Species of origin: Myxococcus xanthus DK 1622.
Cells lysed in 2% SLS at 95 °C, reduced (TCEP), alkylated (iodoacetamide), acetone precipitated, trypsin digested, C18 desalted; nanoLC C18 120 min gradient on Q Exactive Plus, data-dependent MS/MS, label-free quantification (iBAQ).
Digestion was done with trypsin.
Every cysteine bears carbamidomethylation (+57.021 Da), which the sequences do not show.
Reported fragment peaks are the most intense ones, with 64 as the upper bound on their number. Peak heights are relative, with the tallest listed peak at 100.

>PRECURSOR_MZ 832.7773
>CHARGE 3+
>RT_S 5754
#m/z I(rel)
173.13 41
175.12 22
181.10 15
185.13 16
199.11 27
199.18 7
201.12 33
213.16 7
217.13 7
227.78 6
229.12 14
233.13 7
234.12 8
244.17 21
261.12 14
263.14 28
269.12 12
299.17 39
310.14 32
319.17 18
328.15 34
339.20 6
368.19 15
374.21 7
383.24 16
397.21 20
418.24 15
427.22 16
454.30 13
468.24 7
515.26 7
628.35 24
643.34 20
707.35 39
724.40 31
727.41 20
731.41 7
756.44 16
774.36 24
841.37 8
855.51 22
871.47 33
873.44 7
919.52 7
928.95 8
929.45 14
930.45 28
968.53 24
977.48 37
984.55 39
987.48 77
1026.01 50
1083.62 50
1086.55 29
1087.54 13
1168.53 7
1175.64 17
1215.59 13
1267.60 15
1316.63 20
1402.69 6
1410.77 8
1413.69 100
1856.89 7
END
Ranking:
- DLKPGNVFLVPTEVGGVMMEHVK [0.90]
PTMs: none
Formula: C112H182N28O32S2
Precursor error: +7.4 ppm
Share of listed intensity explained: 56%
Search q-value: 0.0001
Protein: Serine/threonine protein kinase (MXAN_0871, Q1DDZ1)
Protein positions: 143-165
Species: Myxococcus xanthus
Order not fixed by the main ion series: D1-L2, K3-V7, M18-E20, H21-K23
Assigned peaks: 181.10 internal PT-H2O, 199.11 internal PT, 201.12 a2, 213.16 internal LV, 229.12 b2, 269.12 internal PGN, 310.14 internal PTE-H2O, 328.15 internal PTE, 339.20 b3-H2O, 368.19 internal PGNV, 383.24 y3, 427.22 internal VPTE, 515.26 internal PGNVF, 628.35 internal PGNVFL, 707.35 y13++, 724.40 b7, 774.36 y6, 871.47 b8, 873.44 y7, 930.45 y8, 984.55 b9, 987.48 y9, 1083.62 b10, 1086.55 y10, 1215.59 y11, 1316.63 y12, 1410.77 b13, 1413.69 y13